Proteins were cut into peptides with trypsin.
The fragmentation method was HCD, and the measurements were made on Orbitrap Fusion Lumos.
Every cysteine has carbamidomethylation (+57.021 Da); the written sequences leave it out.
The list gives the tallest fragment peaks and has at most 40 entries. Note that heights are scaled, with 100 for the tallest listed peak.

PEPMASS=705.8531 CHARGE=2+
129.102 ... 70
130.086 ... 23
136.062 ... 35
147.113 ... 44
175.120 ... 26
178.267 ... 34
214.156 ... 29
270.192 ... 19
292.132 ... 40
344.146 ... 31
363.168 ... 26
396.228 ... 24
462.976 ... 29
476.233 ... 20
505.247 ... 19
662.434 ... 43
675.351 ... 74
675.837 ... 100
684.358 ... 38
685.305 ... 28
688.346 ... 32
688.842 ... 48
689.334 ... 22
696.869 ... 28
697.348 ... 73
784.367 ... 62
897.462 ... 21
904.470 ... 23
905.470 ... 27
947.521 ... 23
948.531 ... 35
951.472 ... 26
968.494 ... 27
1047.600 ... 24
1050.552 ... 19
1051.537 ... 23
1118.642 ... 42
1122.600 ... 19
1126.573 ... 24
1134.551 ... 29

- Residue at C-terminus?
  Arginine, i.e. R.

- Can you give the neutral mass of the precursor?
  Taking the proton mass 1.00728 off the m/z and then multiplying by 2 gives 1409.692 Da.

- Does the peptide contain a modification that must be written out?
  Negative.

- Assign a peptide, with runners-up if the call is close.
  IDDVAIVGHSDNR
Assignment confidence: high

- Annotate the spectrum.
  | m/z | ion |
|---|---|
| 175.12 | y_1 |
| 344.15 | b_3 |
| 476.23 | y_9-NH3 2+ |
| 685.31 | y_6 |
| 697.35 | parent-NH3 2+ |
| 784.37 | y_7 |
| 897.46 | y_8 |
| 951.47 | y_9-NH3 |
| 968.49 | y_9 |

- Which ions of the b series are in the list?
  b3.